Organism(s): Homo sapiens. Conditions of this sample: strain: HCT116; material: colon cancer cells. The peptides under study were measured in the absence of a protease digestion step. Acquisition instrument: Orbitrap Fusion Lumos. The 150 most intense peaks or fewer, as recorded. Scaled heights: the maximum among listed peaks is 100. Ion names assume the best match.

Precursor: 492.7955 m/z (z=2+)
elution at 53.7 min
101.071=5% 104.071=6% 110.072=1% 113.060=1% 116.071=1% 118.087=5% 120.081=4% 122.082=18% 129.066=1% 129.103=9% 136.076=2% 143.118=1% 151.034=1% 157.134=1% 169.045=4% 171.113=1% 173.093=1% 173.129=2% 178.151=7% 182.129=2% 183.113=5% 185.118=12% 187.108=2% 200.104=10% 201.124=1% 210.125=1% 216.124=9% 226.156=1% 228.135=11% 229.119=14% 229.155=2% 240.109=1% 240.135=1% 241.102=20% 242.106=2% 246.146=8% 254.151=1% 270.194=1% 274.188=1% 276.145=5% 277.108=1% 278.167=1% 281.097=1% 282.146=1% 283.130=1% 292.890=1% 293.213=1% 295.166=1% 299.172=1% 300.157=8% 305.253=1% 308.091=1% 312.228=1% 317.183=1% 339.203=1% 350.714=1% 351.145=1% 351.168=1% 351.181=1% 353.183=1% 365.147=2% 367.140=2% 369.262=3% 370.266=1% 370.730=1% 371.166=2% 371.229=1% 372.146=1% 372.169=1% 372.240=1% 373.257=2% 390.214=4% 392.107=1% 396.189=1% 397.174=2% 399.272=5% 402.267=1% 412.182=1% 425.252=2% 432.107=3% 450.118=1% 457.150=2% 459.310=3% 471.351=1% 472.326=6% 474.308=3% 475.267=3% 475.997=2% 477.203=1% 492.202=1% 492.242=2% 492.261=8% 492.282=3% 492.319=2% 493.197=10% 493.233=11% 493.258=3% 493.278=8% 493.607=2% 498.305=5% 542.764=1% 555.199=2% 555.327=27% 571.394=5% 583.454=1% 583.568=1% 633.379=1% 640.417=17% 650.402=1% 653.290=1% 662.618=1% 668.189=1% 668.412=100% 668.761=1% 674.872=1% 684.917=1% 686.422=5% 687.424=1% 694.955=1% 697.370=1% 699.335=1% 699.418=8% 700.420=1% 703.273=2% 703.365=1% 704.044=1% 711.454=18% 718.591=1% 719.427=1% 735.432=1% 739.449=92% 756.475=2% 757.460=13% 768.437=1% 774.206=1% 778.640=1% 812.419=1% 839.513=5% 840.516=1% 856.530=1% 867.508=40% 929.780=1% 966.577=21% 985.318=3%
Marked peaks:
m/z 101.07: immonium Q
m/z 118.09: y(1)+
m/z 143.12: internal GL-CO
m/z 171.11: internal GL
m/z 200.10: internal AQ
m/z 228.14: y(2)-H2O+
m/z 229.12: y(2)-NH3+
m/z 246.15: y(2)+
m/z 270.19: b(2)+
m/z 278.17: b(5)++
m/z 299.17: y(3)-H2O+
m/z 300.16: y(3)-NH3+
m/z 317.18: y(3)+
m/z 369.26: b(3)+
m/z 370.27: b(3)+ isotope
m/z 425.25: b(8)-H2O++
m/z 498.31: b(4)+
m/z 555.33: b(5)+
m/z 640.42: a(6)+
m/z 650.40: b(6)-H2O+
m/z 668.41: b(6)+
m/z 711.45: a(7)+
m/z 739.45: b(7)+
m/z 839.51: a(8)+
m/z 840.52: a(8)+ isotope
m/z 867.51: b(8)+
Possible identities: {"RLVEGLAQV": 0.99}
PTMs: none
Formula: C43H77N13O13
Calculated monoisotopic mass: 983.5764 Da
Precursor mass error: +0.1 ppm
Intensity explained: 54%
Bond coverage: 7 of 8
Taxon: Homo sapiens
Order not fixed by the main ion series: R1-L2